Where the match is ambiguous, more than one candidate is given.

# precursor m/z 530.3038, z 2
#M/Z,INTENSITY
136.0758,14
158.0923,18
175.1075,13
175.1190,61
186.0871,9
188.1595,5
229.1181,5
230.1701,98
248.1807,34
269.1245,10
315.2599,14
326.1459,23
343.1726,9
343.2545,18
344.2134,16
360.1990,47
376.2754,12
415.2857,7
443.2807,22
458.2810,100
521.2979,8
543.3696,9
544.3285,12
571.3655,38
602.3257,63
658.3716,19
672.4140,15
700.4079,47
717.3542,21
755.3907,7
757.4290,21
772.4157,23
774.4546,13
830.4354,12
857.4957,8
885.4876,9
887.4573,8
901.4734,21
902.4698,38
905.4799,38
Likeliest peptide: [+229.1629]-LDLEGQR (prob. 98%)
Modified residues: a TMT 6/10/11-plex tag on the N-terminus
Chemical formula: C42[13C]4H79N12[15N]O15
Calculated monoisotopic mass: 1058.5923 Da
Mass error: +0.7 ppm
Organism: Homo sapiens
Order not fixed by the main ion series: none
Peak annotations: 158.0923 [y1-NH3], 175.1190 [y1], 186.0871 [internal-GQ], 229.1181 [internal-DL], 230.1701 [tag ion], 315.2599 [a1], 343.1726 [y3-NH3], 343.2545 [b1], 360.1990 [y3], 458.2810 [b2], 521.2979 [precursor-H2O²⁺], 543.3696 [a3], 571.3655 [b3], 602.3257 [y5], 672.4140 [a4], 700.4079 [b4], 717.3542 [y6], 757.4290 [b5], 857.4957 [a6], 885.4876 [b6]

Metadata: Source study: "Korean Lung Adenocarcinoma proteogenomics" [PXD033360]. The analysed material came from Homo sapiens. Sample details: material: lung tissue; clinical group: never-smoker lung adenocarcinoma without EGFR or ALK alteration; extract: tryptic peptides, high-pH reversed-phase fraction, global proteome; fraction: 8. Digestion: trypsin. For these measurements the instrument was Q Exactive and fragmentation was done by HCD.